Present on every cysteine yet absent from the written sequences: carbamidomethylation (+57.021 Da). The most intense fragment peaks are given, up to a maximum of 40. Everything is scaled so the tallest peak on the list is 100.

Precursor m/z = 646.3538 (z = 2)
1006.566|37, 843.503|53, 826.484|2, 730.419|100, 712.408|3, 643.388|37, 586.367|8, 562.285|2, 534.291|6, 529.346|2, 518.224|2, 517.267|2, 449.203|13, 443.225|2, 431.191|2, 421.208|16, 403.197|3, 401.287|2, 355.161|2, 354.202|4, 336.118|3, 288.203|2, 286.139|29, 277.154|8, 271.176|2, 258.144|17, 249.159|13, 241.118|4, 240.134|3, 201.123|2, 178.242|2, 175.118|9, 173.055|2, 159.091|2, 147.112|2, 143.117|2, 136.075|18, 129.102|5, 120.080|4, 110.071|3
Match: N[+0.9840]GIYLSGGGALLR (confidence 98%)
Mods: deamidation on N1
Backbone bonds with an ion: 10 of 12
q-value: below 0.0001
From protein: Cell shape-determining protein MreB (mreB, A0A0S3ULS5)
Position in protein: 297-309
Species: Prevotella intermedia
Observed mass: 1290.693 Da
Order not fixed by the main ion series: N1-G2, G9-A10
Assigned peaks:
- imm(Y), 136.075
- b2, 173.055
- y1, 175.118
- int(LS), 201.123
- int(IY-CO), 249.159
- a3, 258.144
- y2-NH3, 271.176
- int(IY), 277.154
- b3, 286.139
- y2, 288.203
- y3, 401.287
- a4, 421.208
- b4-H2O, 431.191
- b4, 449.203
- y5, 529.346
- a5, 534.291
- b5, 562.285
- y6, 586.367
- y7, 643.388
- y8-H2O, 712.408
- y8, 730.419
- y9-NH3, 826.484
- y9, 843.503
- y10, 1006.566

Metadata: organism=Prevotella intermedia ATCC 25611 = DSM 20706. Sample conditions: strain: ATCC 25611; medium: brain-heart infusion and tryptic soy broth with hemin, vitamin K and cysteine; time: 24 h growth. Proteins were proteolysed with trypsin. Instrument of acquisition: Orbitrap Fusion Lumos.